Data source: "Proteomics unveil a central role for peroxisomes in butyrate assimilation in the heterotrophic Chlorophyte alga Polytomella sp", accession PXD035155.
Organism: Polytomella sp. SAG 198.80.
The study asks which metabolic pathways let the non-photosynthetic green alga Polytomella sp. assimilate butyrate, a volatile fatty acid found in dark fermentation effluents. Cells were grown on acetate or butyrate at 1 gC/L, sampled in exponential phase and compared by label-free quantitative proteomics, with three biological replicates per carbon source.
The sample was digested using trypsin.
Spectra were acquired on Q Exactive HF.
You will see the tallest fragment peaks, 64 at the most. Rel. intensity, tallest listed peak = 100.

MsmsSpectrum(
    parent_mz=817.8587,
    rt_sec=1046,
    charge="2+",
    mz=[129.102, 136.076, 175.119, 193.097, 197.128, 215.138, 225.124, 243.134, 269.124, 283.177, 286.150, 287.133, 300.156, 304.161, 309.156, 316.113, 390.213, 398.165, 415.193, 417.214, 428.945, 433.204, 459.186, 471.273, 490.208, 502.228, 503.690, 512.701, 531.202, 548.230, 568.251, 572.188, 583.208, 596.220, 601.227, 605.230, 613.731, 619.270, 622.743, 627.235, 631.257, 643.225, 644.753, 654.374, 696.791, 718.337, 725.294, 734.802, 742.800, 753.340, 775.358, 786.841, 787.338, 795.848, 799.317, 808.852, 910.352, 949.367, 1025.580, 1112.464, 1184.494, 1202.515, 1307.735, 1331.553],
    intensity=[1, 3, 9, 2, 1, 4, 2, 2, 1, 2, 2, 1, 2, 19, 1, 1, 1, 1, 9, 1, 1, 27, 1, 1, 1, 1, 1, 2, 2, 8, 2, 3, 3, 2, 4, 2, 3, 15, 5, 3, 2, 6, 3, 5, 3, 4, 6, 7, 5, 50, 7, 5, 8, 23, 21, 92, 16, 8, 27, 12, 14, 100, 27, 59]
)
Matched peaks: 175.119 y1 | 304.161 y2 | 433.204 y3 | 548.230 y4 | 619.270 y5 | 718.337 y6 | 696.791 y12++ | 753.340 y13++ | 243.134 b2 | 300.156 b3 | 1202.515 b11 | 1331.553 b12 | 286.150 y2-H2O | 287.133 y2-NH3 | 415.193 y3-H2O | 531.202 y4-NH3 | 225.124 b2-H2O | 215.138 a2 | 808.852 p-H2O++ | 316.113 internal ADE | 136.076 Y immonium
First choice: ELGYTTETVADEER plus a sodium ion in place of a proton (+21.982 Da), site not determined
Match probability: 0.90
Other candidates: none close
Observed mass: 1633.703 Da